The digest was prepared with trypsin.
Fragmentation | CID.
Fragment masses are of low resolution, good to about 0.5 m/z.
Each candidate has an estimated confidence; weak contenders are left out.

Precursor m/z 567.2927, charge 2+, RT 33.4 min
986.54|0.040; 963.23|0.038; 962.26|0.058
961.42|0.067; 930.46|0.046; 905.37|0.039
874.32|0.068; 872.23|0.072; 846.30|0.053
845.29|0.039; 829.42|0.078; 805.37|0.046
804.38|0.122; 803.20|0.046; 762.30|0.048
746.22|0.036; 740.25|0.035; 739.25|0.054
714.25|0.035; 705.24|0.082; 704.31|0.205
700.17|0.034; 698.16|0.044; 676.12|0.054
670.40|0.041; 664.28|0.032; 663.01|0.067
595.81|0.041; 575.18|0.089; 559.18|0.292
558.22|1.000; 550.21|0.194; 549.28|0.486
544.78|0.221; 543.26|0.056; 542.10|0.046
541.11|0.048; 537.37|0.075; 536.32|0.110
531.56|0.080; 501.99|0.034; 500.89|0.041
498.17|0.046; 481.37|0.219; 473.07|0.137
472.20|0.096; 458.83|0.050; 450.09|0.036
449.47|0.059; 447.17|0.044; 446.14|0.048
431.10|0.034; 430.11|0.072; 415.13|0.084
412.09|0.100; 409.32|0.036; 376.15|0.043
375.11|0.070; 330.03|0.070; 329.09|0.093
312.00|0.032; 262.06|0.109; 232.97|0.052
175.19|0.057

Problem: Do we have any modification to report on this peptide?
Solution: No, there is none to report.

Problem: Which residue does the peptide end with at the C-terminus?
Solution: Residue: arginine (R).

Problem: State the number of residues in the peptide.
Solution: Residue count: 11.

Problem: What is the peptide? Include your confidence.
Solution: ATSGLEEAISR [0.99]

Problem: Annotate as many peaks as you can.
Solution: 558.22 p-H2O++, 481.37 y_9++, 704.31 y_6, 262.06 y_2, 412.09 b_5-H2O, 472.20 y_9-H2O++, 575.18 y_5, 705.24 y_6 iso1, 430.11 b_5, 872.23 b_9, 375.11 y_3, 874.32 y_8, 961.42 y_9, 446.14 y_4, 541.11 b_6-H2O

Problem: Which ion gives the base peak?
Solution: At m/z 558.22: p-H2O++, corresponding to the whole peptide after loss of water.